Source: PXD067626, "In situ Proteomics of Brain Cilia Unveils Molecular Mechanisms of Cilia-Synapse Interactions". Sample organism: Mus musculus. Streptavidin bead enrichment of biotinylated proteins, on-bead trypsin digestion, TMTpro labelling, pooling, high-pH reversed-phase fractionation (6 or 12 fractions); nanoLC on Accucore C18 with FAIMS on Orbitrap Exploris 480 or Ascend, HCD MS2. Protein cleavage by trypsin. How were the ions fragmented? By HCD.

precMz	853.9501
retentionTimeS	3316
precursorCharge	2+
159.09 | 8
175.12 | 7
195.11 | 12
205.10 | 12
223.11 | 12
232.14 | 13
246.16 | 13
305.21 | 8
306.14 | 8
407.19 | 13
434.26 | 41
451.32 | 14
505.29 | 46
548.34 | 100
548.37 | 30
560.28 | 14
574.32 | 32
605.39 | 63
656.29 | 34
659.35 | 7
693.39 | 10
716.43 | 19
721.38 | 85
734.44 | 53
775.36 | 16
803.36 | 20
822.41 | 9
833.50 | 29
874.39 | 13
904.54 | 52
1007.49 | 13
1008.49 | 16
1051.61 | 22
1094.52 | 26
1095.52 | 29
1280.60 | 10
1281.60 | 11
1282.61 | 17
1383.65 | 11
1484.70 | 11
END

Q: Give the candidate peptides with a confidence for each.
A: (+304.21)-EAC(+47.98)FAVEGPK(+304.21)
How sure: 90%

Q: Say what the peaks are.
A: 605.39 (y3+), 734.44 (y4+), 904.54 (y6+), 505.29 (b2+), 434.26 (b1+), 656.29 (b3+), 548.37 (y2+), 833.50 (y5+), 1051.61 (y7+), 803.36 (b4+), 716.43 (y4-H2O+), 775.36 (a4+), 451.32 (y1+), 874.39 (b5+), 305.21 (cleaved tag)

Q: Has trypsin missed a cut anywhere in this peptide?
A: Missed sites: 0.

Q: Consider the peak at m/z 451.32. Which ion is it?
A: Peak m/z 451.32 -> y1+: the last residue (K), charge 1+.